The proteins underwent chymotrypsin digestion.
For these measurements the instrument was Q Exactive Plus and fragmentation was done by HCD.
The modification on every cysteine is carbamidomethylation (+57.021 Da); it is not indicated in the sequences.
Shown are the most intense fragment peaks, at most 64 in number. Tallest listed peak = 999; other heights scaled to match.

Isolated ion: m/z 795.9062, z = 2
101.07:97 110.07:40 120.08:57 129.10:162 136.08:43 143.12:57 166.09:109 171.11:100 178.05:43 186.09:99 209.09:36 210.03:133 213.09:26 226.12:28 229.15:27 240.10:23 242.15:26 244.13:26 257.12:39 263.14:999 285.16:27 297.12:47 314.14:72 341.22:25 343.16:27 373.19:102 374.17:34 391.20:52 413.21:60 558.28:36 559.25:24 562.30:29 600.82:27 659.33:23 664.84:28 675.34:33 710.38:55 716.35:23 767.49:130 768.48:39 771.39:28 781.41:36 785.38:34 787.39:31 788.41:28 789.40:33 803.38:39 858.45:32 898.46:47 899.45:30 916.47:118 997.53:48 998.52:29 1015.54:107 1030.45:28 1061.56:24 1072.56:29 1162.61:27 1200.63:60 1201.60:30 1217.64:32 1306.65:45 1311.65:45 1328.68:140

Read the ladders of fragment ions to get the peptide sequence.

In neutral form, the 2+ precursor at m/z 795.9062 has a mass of 1589.798 Da.

Reading the y ions from the C-terminus, with water plus a proton (19.018) as the start:
y1 166.09: +147.07 = F
y2 263.14: +97.05 = P
y3 391.20: +128.06 = Q
y 675.34: +284.14 = tentatively F + H, or Q + R, order unknown
Step from the final y ion to the whole peptide (MH+): 915.47 = residues left unassigned

From a start of one proton (1.007), the b ions read from the N-terminal end:
b 343.16: +342.15 = residues left unassigned
b 558.28: +215.12 = tentatively K + S, order unknown
b 659.33: +101.05 = T
b 716.35: +57.02 = G
b 803.38: +87.03 = S
b 916.47: +113.09 = L/I
b 1015.54: +99.07 = V
b 1072.56: +57.02 = G
b 1200.63: +128.07 = Q
b 1328.68: +128.05 = Q
Step from the final b ion to the whole peptide (MH+ - H2O): 244.11 = tentatively F + P, or L/I + M, order unknown

Combined: [gap 342.15][gap 215.12]TGSLVGQQPF. These steps give only the mass of each gap. L is written for L/I.

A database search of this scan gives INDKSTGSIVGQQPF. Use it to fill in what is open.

342.15 Da is IND, whose residues add up to 342.154.
215.12 Da is KS, whose residues add up to 215.127.
The peptide's calculated mass is 1589.805 Da.

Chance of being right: 0.99
Peak assignments: 101.07 -> Imm-Q; 120.08 -> Imm-F; 166.09 -> y1; 186.09 -> int GQ; 226.12 -> int QP; 244.13 -> int DK; 257.12 -> int QQ; 263.14 -> y2; 285.16 -> int VGQ; 314.14 -> int GQQ; 343.16 -> b3; 373.19 -> y3-18; 374.17 -> y3-17; 391.20 -> y3; 413.21 -> int VGQQ; 558.28 -> b5; 559.25 -> y5-17; 600.82 -> b12(2+); 659.33 -> b6; 664.84 -> b13(2+); 675.34 -> y6; 716.35 -> b7; 771.39 -> y7-17; 785.38 -> b8-18; 787.39 -> precursor-17(2+); 803.38 -> b8; 858.45 -> y8-17; 898.46 -> b9-18; 899.45 -> b9-17; 916.47 -> b9; 997.53 -> b10-18; 998.52 -> b10-17; 1015.54 -> b10; 1072.56 -> b11; 1200.63 -> b12; 1311.65 -> b13-17; 1328.68 -> b13